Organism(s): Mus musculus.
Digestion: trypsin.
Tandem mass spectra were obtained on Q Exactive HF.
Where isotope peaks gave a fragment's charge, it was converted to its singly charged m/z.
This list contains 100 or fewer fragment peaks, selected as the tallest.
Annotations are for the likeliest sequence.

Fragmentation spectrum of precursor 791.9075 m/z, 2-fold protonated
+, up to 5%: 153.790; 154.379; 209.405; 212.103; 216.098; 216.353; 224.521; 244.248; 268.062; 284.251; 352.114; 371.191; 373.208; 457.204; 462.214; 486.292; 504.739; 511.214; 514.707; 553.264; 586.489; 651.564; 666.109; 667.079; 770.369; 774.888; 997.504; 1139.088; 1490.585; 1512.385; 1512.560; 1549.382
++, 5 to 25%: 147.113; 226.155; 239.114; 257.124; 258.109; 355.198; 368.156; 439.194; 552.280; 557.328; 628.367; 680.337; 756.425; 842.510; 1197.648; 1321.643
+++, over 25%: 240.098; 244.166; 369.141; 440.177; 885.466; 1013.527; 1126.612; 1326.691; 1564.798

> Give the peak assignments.
147.113  y1
244.166  y2
373.208  y3
486.292  y4
557.328  y5
628.367  y6
756.425  y7
885.466  y8
1013.527  y9
1126.612  y10
1197.648  y11
1326.691  y12
257.124  b2
457.204  b4
226.155  y2-H2O
355.198  y3-H2O
239.114  b2-H2O
240.098  b2-NH3
368.156  b3-H2O
369.141  b3-NH3
439.194  b4-H2O
440.177  b4-NH3
552.280  b5-H2O
553.264  b5-NH3
680.337  b6-H2O
1321.643  b12-H2O
258.109  int QE
371.191  int LQE

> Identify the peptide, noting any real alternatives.
1. QQEALQEQAALEPK 0.99

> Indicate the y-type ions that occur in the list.
y1, y2, y3, y4, y5, y6, y7, y8, y9, y10, y11 and y12.

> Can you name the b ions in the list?
b2 and b4.